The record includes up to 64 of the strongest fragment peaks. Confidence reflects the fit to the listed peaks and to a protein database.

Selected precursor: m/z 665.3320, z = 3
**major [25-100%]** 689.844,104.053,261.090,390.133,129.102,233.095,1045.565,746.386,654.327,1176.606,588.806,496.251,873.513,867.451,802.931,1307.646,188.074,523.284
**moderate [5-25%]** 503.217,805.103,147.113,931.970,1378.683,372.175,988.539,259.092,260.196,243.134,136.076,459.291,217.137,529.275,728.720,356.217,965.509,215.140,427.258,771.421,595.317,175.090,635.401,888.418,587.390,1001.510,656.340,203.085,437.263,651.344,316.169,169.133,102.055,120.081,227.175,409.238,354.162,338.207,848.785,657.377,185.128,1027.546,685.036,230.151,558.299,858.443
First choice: MEELLAMMGDGTQKAQLK
Estimated confidence: 0.99
PTMs: none | Elemental formula: C83H144N22O28S3 | Theoretical neutral mass: 1992.9683 Da | Mass error: +3.0 ppm | Matched intensity: 80% | Bonds covered: 14 of 17 | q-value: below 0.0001 | Protein: Translation initiation factor IF-2 (infB, B2UQQ3) | Location: 468-485 | Protein's organism: Akkermansia muciniphila | Order not fixed by the main ion series: G11-Q13, A15-Q16
Peaks accounted for: [(102.055, "E immonium"), (104.053, "M immonium"), (129.102, "y_1-H2O"), (147.113, "y_1"), (175.090, "internal AM-CO"), (185.128, "internal LA"), (203.085, "internal AM"), (215.140, "internal EL-CO"), (227.175, "internal LL"), (230.151, "y_4++"), (233.095, "a_2"), (243.134, "internal EL"), (259.092, "internal EE"), (260.196, "y_2"), (261.090, "b_2"), (316.169, "internal LAM"), (338.207, "internal ELL-H2O"), (356.217, "internal ELL"), (372.175, "internal EEL"), (390.133, "b_3"), (427.258, "internal ELLA"), (437.263, "y_8++"), (459.291, "y_4"), (503.217, "b_4"), (523.284, "y_10++"), (587.390, "y_5"), (588.806, "y_11++"), (654.327, "y_12++"), (689.844, "y_13++"), (746.386, "y_14++"), (802.931, "y_15++"), (858.443, "y_16-H2O++"), (867.451, "y_16++"), (873.513, "y_8"), (931.970, "y_17++"), (988.539, "y_9"), (1027.546, "y_10-H2O"), (1045.565, "y_10"), (1176.606, "y_11"), (1307.646, "y_12"), (1378.683, "y_13")]

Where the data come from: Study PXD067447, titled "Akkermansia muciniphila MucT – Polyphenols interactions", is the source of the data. Organism of origin: Akkermansia muciniphila ATCC BAA-835. Recorded for this sample: strain: MucT (ATCC BAA-835); material: cells; medium: basal medium; treatment: vehicle control; time: 21 h. Proteolysis was carried out with trypsin. Spectra were acquired by HCD fragmentation; the instrument was Orbitrap Exploris 480.